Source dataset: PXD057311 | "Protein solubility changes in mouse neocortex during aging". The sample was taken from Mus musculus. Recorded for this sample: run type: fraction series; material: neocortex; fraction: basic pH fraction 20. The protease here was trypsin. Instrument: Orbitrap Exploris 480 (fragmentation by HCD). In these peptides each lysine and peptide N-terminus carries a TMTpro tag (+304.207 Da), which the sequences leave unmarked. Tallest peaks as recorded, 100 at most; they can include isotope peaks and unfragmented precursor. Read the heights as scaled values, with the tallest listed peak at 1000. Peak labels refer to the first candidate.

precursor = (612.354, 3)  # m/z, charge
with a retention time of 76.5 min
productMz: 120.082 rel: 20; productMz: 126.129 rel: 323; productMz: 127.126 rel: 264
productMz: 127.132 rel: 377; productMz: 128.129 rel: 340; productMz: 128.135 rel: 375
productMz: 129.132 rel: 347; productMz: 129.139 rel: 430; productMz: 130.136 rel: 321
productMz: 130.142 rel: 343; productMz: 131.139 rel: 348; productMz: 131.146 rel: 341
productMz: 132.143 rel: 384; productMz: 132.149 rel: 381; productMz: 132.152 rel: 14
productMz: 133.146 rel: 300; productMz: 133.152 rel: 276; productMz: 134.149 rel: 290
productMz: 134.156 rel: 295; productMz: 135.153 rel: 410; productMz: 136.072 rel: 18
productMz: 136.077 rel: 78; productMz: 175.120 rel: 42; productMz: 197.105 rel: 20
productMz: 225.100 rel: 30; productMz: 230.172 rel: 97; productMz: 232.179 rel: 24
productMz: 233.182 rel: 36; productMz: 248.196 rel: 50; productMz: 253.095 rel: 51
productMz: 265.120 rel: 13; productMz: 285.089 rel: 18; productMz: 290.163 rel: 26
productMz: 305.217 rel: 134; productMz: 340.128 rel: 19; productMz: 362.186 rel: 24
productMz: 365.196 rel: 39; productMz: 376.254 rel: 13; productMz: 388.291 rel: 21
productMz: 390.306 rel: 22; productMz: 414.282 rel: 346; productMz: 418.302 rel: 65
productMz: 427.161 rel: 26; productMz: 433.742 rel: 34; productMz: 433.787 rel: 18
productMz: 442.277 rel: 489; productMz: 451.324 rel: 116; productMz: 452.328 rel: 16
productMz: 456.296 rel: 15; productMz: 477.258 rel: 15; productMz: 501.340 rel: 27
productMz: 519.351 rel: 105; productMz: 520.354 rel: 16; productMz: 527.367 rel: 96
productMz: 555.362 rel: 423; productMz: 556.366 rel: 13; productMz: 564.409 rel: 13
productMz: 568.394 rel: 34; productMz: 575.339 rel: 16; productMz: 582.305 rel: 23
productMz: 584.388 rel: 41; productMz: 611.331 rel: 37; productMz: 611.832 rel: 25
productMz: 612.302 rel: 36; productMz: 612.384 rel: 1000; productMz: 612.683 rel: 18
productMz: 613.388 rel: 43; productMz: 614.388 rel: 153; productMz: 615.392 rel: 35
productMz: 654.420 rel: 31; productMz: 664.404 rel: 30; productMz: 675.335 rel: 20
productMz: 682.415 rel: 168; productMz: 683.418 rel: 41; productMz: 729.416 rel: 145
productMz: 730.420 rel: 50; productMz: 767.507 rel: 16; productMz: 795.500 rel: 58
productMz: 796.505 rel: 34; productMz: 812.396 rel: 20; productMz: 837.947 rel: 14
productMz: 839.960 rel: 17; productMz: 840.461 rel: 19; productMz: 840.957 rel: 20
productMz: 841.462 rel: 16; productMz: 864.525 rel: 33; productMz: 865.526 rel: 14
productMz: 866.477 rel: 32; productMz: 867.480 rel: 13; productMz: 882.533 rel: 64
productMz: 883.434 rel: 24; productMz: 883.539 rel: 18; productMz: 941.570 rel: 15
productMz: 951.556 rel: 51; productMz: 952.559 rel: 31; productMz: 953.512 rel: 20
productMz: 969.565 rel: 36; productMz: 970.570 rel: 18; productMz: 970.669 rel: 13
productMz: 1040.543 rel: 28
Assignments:
y1+ +K 451.324
y2+ +Y 614.388
y3+ +D 729.416
y4+ +H 866.477
y4++ 433.742
y5+ +S 953.512
y5++ 477.258
y6+ +S 1040.543
b1+ +L 418.302
b2+ +T 519.351
b3+ +Y 682.415
b4+ +L 795.500
b5+ +S 882.533
b6+ +S 969.565
b2-H2O+ 501.340
b3-H2O+ 664.404
b5-H2O+ 864.525
b6-H2O+ 951.556
a1+ 390.306
a3+ 654.420
a4+ 767.507
a6+ 941.570
internal SHD 340.128
internal SSHD 427.161
Y immonium 136.077
intact tag 305.217
tag reporter 126.129
tag reporter 127.126
tag reporter 127.132
tag reporter 128.129
tag reporter 128.135
tag reporter 129.132
tag reporter 129.139
tag reporter 130.136
tag reporter 130.142
tag reporter 131.139
tag reporter 131.146
tag reporter 132.143
tag reporter 132.149
tag reporter 132.152
tag reporter 133.146
tag reporter 133.152
tag reporter 134.149
tag reporter 134.156
tag reporter 135.153
y1+ 13C 452.328
b2+ 13C 520.354
y2+ 13C 615.392
b3+ 13C 683.418
y3+ 13C 730.420
b4+ 13C 796.505
b5-H2O+ 13C 865.526
y4+ 13C 867.480
b5+ 13C 883.539
b6-H2O+ 13C 952.559
b6+ 13C 970.570
Match: LTYLSSHDYK
How sure: 0.90
Modifications: only the fixed ones | Molecular formula: C72[13C]14H133N15[15N]4O24 | Calculated mass: 1834.0122 Da | Backbone bonds with an ion: 9 of 9 | Protein: Target of rapamycin complex 2 subunit MAPKAP1 (Mapkap1, Q8BKH7)